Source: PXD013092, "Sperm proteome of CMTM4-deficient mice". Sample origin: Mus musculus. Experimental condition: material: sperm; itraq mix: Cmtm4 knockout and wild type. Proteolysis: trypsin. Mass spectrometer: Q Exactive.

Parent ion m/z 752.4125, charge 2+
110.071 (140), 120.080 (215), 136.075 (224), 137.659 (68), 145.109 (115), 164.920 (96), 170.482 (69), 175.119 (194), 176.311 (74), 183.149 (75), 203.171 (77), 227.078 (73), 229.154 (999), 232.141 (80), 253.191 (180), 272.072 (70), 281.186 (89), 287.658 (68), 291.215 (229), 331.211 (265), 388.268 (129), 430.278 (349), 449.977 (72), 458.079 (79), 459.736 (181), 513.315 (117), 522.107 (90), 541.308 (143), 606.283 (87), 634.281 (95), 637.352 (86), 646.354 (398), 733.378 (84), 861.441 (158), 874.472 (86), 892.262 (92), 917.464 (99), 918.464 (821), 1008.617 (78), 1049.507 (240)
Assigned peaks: 229.154 y2 +PL, 232.141 b1 +(+144.10)-S, 331.211 b2 +V, 430.278 b3 +V, 646.354 b5 +TD, 733.378 b6 +S, 861.441 b7 +Q, 918.464 b8 +G, 1049.507 b9 +M, 513.315 b4-H2O, 145.109 cleaved tag
Best candidate: (+144.10)-SVVTDSQGMLIPL (confidence 99%)
Formula: C63[13C]3H114N15[15N]O21S
Monoisotopic mass: 1502.8136 Da
Precursor error: -2.1 ppm
Share of listed intensity explained: 53%
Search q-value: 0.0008
Source protein: IQ domain-containing protein N (Iqcn, A0A1D5RMD1)
Protein's organism: Mus musculus
Peptide ends: one end was not made by the enzyme
Residues the ladder does not order: T4-D5, P12-L13